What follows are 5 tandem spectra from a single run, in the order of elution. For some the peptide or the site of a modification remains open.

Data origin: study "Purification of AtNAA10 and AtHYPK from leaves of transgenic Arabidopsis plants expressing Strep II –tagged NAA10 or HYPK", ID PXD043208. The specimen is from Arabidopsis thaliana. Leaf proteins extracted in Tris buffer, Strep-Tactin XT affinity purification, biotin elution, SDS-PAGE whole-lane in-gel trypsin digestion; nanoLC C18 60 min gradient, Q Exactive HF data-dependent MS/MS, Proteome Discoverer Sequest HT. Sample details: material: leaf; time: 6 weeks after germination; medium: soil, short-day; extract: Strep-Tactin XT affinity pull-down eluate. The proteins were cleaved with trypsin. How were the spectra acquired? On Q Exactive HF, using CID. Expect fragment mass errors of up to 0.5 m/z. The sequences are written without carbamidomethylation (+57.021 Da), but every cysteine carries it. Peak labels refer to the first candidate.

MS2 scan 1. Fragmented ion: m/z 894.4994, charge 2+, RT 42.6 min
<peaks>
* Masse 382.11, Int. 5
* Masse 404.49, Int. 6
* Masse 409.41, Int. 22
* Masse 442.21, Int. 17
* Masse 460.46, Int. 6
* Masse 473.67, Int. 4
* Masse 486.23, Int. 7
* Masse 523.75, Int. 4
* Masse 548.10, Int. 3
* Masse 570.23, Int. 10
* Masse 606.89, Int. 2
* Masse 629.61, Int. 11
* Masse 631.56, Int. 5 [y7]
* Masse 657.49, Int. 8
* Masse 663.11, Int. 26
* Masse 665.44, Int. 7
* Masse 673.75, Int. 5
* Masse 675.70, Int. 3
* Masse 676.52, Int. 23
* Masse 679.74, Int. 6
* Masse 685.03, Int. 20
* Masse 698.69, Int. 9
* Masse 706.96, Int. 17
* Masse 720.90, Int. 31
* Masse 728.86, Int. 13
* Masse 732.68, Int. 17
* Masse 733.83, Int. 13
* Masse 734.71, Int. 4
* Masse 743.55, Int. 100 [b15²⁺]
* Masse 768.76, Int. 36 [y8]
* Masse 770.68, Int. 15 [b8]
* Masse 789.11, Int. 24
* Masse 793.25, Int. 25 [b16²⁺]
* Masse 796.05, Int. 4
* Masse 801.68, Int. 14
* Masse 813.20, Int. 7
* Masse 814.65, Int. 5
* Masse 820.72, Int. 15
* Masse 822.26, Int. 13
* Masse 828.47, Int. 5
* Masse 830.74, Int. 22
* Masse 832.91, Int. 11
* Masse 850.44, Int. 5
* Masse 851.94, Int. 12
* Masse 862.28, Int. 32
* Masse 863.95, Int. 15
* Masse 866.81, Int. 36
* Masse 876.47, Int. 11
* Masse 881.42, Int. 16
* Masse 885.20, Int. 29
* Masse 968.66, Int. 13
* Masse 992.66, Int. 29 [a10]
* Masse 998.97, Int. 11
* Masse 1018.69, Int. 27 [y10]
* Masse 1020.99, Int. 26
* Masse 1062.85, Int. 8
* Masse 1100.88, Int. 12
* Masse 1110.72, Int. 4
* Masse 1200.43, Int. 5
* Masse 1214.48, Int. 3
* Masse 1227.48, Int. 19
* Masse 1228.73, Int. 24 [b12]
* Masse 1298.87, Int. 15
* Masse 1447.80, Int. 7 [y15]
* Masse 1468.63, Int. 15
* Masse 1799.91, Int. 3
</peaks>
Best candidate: ALRLSGGDHIHAGTVVGK
Conf.: 90%
Runners-up: none
Measured neutral mass: 1786.984 Da

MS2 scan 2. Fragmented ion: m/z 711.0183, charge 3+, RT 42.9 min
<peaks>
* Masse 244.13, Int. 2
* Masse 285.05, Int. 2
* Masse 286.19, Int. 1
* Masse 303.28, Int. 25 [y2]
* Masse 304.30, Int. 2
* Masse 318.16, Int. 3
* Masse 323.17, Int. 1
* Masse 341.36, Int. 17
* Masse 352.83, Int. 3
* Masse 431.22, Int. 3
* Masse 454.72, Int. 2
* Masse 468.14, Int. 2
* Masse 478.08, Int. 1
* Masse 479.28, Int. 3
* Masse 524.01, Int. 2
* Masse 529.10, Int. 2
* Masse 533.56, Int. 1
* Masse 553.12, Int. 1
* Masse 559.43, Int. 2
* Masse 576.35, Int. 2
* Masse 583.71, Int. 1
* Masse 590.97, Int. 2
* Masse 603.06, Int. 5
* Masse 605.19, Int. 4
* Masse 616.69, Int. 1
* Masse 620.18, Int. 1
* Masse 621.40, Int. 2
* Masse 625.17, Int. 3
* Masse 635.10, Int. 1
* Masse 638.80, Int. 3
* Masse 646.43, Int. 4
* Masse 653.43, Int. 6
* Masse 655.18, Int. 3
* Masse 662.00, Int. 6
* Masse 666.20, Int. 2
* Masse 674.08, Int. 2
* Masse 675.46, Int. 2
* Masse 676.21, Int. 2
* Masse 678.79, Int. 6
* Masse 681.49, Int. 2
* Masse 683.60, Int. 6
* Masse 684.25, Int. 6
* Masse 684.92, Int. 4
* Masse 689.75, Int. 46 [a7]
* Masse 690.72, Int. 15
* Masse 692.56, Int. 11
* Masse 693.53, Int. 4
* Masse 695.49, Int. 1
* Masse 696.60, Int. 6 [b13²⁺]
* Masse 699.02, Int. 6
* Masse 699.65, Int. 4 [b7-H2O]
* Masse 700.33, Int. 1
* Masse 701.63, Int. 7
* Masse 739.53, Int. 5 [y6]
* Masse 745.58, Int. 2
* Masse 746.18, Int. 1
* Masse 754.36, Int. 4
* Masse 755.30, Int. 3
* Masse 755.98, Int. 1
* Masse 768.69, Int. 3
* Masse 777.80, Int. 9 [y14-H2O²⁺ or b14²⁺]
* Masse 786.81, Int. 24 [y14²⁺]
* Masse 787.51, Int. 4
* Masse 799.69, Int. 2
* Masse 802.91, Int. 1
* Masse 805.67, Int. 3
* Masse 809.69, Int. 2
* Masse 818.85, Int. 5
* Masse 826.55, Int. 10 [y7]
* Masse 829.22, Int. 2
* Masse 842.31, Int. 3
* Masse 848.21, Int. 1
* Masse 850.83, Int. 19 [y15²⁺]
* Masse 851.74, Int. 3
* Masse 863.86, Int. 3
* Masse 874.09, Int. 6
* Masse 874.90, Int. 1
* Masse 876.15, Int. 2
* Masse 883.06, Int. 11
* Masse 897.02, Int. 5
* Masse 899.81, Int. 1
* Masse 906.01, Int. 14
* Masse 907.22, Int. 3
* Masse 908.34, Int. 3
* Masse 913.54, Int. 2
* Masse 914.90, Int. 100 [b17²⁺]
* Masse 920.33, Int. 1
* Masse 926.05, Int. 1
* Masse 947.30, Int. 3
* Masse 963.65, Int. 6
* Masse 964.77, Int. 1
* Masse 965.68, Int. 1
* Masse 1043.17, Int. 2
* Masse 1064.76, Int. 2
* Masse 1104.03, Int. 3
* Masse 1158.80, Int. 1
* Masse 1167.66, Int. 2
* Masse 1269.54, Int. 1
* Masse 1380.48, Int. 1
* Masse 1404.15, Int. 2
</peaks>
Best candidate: FGIIKGTM(ox)TTTHSYTGDQR selected as M+1
Conf.: 90%
Runners-up: none
Measured neutral mass: 2130.033 Da (M+1 peak)

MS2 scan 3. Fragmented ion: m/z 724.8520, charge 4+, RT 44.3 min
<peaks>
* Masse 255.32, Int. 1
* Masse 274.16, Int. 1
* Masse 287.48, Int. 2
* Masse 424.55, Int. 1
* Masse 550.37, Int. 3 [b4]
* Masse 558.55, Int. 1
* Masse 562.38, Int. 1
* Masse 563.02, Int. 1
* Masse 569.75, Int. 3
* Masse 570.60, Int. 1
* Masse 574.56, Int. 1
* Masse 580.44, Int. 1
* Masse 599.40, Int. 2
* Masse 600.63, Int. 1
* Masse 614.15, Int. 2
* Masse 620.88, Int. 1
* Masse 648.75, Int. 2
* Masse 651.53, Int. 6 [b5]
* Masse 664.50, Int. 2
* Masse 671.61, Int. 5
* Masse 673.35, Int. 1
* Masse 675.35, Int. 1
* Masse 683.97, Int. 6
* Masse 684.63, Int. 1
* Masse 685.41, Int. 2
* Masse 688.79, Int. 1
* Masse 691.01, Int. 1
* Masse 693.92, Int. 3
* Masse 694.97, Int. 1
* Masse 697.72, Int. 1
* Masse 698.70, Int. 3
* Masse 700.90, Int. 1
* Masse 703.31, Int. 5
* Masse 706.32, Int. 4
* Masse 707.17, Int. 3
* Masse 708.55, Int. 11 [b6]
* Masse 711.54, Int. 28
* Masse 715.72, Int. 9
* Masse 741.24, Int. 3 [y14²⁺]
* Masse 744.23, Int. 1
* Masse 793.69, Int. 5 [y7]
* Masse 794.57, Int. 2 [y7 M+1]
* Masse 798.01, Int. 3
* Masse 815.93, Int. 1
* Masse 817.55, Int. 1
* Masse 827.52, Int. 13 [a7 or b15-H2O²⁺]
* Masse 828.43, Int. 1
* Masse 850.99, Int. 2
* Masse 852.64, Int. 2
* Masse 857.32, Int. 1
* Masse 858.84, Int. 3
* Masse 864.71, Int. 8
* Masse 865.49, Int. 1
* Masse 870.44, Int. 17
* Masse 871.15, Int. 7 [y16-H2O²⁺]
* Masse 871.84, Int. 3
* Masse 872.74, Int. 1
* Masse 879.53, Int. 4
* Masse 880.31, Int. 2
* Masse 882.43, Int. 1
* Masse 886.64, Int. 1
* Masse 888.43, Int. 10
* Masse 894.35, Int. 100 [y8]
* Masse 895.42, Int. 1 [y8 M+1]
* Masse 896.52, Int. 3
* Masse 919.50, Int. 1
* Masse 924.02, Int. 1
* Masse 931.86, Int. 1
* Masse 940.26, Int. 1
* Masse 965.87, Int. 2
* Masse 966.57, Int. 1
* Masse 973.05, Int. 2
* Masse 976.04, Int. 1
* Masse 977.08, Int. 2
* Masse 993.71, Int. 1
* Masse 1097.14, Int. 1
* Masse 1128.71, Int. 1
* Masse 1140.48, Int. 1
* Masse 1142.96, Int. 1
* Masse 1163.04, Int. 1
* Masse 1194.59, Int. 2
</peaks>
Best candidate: MMRMTGFIVAM(ox)MIAAAIFTTCVDGNK
Conf.: 30%
Runners-up: MMRMTGFIVAMM(ox)IAAAIFTTCVDGNK (prob. 25%); M(ox)MRMTGFIVAMMIAAAIFTTCVDGNK (prob. 15%); MMRM(ox)TGFIVAMMIAAAIFTTCVDGNK (prob. 10%)
The doubt is over which residue is modified.
Measured neutral mass: 2895.379 Da

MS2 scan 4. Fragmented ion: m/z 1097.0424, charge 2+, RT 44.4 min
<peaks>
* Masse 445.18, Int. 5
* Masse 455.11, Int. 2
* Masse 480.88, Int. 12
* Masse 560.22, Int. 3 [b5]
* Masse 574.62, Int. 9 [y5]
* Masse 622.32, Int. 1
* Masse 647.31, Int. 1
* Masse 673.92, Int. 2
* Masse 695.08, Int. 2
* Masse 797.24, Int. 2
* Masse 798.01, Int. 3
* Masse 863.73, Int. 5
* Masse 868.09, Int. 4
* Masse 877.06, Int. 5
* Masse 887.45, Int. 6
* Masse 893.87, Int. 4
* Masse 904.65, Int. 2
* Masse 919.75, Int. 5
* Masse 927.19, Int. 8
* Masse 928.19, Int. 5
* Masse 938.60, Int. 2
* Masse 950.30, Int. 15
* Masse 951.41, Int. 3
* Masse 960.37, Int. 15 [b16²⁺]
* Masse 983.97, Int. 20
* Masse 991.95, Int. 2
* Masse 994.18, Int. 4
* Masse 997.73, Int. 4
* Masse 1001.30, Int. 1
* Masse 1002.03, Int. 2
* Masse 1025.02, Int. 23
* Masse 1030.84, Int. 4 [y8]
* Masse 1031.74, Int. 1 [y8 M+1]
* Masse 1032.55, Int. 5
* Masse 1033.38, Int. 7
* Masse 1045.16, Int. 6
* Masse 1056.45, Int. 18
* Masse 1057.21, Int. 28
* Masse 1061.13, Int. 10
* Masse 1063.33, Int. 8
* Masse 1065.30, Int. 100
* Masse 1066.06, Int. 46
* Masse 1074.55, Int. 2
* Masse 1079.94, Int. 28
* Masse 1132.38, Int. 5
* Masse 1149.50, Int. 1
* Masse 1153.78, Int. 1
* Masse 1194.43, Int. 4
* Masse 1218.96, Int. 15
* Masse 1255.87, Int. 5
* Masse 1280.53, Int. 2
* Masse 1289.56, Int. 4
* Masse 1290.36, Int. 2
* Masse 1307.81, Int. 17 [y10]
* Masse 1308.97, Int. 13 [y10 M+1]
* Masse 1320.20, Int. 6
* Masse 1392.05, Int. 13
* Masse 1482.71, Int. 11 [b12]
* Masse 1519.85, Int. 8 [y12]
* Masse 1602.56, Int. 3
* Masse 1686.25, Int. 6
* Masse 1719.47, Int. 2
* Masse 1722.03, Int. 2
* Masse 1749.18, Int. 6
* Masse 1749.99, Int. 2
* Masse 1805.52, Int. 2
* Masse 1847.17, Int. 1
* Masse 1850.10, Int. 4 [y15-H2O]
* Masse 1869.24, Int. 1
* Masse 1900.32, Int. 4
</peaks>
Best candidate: VLLSM(ox)NPDNYRYHEGLQK
Conf.: 90%
Runners-up: none
Measured neutral mass: 2192.070 Da

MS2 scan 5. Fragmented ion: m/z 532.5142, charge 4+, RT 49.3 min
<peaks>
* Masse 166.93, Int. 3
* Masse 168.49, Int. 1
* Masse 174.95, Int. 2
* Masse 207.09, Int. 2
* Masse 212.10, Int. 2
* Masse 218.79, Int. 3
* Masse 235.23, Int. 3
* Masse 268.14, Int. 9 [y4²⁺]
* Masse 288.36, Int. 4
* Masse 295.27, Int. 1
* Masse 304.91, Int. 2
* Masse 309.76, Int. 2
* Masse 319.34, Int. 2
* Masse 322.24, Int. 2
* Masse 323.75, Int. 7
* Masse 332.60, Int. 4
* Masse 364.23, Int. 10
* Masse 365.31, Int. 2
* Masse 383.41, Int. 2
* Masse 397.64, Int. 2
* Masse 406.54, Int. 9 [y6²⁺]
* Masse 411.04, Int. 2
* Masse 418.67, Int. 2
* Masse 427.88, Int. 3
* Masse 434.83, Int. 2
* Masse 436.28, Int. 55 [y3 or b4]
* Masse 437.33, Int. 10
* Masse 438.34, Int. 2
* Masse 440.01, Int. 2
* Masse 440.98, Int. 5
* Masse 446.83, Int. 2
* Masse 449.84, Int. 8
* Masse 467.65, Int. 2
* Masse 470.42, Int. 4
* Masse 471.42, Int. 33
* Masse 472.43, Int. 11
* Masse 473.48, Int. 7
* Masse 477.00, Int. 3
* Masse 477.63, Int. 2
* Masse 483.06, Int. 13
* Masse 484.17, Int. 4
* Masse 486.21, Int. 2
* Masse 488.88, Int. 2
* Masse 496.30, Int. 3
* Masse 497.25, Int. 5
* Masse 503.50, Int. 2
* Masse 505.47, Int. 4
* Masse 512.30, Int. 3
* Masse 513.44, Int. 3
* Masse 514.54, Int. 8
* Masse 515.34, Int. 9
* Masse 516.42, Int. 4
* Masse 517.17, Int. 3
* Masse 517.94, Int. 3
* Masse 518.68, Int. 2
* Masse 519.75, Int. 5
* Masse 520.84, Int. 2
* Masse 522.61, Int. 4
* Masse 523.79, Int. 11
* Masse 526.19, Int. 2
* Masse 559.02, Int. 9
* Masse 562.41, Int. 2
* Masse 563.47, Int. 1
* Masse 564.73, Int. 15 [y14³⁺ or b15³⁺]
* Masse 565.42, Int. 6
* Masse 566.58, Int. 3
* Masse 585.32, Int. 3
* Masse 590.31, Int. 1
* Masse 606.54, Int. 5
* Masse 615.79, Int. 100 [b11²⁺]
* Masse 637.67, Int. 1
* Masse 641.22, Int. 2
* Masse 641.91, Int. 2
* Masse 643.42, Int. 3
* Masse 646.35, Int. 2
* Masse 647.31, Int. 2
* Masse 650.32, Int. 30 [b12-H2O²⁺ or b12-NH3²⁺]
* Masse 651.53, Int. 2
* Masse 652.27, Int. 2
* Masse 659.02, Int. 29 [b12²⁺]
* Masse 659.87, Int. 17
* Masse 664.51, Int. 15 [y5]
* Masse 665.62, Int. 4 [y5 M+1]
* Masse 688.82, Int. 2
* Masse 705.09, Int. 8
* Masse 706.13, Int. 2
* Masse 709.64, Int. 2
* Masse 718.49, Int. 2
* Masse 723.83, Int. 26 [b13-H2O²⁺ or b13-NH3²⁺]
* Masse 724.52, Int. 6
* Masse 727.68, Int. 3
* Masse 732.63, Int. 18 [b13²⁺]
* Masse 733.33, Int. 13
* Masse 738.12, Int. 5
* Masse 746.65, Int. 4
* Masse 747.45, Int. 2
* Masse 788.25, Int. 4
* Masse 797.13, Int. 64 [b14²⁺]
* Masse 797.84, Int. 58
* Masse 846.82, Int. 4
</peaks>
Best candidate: HSPNSLETHLLSFEVNM(ox)R
Conf.: 99%
Runners-up: none
Measured neutral mass: 2126.028 Da